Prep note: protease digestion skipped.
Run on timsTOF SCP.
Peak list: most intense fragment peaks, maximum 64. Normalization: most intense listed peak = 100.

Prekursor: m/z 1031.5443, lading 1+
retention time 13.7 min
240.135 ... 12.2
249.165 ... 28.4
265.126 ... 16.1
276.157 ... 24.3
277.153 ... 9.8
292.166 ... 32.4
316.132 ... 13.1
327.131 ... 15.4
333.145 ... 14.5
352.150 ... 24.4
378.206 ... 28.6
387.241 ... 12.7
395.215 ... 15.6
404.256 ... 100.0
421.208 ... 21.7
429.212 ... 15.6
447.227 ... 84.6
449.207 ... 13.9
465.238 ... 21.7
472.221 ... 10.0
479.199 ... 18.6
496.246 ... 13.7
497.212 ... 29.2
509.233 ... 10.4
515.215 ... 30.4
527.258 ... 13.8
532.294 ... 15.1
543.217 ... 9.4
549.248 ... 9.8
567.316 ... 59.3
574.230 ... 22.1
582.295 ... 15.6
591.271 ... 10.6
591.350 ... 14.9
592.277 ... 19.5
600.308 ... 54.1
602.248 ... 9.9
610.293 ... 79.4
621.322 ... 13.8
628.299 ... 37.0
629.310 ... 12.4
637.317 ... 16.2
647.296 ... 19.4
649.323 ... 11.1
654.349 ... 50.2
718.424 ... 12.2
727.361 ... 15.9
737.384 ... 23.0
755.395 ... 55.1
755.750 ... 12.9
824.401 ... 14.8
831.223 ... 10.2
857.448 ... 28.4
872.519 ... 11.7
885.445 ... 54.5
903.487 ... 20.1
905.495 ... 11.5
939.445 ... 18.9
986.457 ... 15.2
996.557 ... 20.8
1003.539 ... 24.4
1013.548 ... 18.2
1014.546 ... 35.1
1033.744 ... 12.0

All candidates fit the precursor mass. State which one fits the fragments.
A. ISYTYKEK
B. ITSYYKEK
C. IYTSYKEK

Final answer: C, IYTSYKEK. Matching the b and y ions to the spectrum gives 6 for A, 6 for B and 10 for C.

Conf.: near certain
Peak assignments: {"y2": 276.157, "y3": 404.256, "y4": 567.316, "y5": 654.349, "y6": 755.395, "b2": 277.153, "b3": 378.206, "b4": 465.238, "b5": 628.299, "b7": 885.445, "y5-NH3": 637.317, "y6-H2O": 737.384, "b4-H2O": 447.227, "b5-H2O": 610.293, "a2": 249.165, "a5": 600.308, "a7": 857.448, "p-H2O": 1013.548, "internal YK": 292.166, "internal YTS": 352.150, "internal YKE": 421.208, "internal YTSY": 515.215, "b5 M+1": 629.310}